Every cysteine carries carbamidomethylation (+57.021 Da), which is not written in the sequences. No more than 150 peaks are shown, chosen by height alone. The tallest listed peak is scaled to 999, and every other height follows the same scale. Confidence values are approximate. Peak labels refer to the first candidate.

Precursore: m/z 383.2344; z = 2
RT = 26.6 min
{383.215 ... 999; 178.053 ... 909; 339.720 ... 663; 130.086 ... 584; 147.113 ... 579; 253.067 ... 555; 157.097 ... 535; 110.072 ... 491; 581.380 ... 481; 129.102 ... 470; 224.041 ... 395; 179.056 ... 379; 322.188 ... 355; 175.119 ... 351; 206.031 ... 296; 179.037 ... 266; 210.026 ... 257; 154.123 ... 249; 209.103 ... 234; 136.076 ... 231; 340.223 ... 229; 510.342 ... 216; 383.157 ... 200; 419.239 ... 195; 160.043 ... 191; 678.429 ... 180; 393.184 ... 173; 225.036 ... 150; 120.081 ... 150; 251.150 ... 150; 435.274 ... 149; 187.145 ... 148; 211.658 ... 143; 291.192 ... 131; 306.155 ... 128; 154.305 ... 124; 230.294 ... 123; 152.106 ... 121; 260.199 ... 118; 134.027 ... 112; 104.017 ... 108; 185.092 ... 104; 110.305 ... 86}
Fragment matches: y1 +K at 147.113, y2 +I at 260.199, y4 +HL at 510.342, y5 +A at 581.380, y5++ at 291.192, y6 +P at 678.429, y6++ at 339.720, b2 +SP at 185.092, b4 +AH at 393.184, y1-H2O at 129.102, y1-NH3 at 130.086, a2 at 157.097, int. PAH at 306.155, int. AHL at 322.188, int. PAHL at 419.239, int. AHLI at 435.274, Imm-H at 110.072, y6++ 13C at 340.223
Candidate sequences:
1) SPAHLIK [very strong, 98%]
Explained intensity: 45%; Backbone bonds with an ion: 6 of 6; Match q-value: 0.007; Measured neutral mass: 764.454 Da; Residues whose order the peaks leave open: none

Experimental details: Peptides were produced with trypsin as the protease. Note that the data were acquired on Q Exactive with HCD fragmentation.